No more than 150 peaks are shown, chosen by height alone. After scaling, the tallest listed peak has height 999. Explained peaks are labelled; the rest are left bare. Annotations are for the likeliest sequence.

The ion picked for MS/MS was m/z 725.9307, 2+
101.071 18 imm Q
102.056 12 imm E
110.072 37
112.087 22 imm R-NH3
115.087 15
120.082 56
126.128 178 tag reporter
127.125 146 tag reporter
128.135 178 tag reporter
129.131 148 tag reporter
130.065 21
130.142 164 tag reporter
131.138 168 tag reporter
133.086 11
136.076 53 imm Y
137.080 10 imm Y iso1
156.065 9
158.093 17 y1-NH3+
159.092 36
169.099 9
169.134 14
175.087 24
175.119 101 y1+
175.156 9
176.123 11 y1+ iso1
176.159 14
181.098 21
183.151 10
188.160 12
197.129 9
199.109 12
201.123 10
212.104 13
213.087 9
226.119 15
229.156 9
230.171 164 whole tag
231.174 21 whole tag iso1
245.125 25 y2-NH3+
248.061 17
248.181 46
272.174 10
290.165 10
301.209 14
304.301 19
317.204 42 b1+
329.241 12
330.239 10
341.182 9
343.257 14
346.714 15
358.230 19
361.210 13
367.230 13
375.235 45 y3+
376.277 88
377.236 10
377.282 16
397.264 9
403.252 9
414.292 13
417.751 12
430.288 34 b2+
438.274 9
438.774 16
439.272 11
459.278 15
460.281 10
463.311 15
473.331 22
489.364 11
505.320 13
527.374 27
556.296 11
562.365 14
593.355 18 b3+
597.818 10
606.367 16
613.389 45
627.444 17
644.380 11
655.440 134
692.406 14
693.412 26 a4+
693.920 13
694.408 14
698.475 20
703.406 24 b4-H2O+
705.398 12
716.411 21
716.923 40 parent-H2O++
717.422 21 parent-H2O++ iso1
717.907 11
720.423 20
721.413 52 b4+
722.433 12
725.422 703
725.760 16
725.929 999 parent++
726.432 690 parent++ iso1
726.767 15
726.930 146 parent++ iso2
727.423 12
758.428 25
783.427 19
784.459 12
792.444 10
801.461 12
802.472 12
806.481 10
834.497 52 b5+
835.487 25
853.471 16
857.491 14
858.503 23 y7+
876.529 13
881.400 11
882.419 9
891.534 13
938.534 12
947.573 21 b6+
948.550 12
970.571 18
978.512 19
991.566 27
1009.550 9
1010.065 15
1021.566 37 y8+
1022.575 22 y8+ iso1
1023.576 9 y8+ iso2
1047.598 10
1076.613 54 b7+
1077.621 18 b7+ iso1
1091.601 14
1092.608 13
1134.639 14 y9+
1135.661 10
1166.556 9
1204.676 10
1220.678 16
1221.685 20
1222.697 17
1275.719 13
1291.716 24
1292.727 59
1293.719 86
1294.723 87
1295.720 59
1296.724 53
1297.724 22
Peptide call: [TMT6plex]-SIYQLIEISR (99%)
Modified residues: a TMT 6/10/11-plex tag on the N-terminus; Formula: C63[13C]4H112N15[15N]O19; Theoretical neutral mass: 1449.8394 Da; Mass error: +5.1 ppm; Bond coverage: 8 of 9; Source protein: Secretogranin-2 (Scg2, P10362); Protein positions: 349-358; Taxon: Rattus norvegicus; Measured neutral mass: 1449.847 Da; Cleavage: one end was not made by the enzyme; Order not fixed by the main ion series: I8-S9

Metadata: Taxonomy: Rattus norvegicus. Experimental condition: material: adenohypophysis; multiplexed conditions: negative control and GnRH (gonadorelin) treated. The enzyme used for digestion was trypsin. The fragmentation method was HCD, and the measurements were made on Q Exactive HF.